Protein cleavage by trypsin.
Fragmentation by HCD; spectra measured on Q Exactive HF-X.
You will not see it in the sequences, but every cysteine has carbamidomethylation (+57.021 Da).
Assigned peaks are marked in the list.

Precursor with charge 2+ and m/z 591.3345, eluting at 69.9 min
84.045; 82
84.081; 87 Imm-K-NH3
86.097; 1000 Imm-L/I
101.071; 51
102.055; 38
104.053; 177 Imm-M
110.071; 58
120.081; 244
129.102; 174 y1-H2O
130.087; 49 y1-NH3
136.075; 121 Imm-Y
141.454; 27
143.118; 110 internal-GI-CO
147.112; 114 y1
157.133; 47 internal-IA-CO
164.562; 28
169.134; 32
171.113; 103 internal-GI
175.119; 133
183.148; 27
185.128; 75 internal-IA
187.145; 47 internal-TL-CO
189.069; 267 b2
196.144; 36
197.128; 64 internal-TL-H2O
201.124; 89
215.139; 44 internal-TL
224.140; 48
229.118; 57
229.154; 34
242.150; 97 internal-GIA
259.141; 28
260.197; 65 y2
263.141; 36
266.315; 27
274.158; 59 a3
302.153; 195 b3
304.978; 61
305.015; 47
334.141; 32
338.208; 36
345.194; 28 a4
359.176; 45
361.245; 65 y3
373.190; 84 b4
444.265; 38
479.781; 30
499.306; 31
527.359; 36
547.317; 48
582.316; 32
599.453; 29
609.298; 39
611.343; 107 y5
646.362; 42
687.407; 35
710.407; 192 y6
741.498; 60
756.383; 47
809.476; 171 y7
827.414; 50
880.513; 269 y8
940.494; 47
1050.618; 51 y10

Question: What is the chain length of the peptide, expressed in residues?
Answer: Number of residues: 11.

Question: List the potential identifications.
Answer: MGIAVVSYTLK
Est. probability: 99%

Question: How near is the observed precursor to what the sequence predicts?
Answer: The m/z calculates to 591.3336, so the error is +1.6 ppm.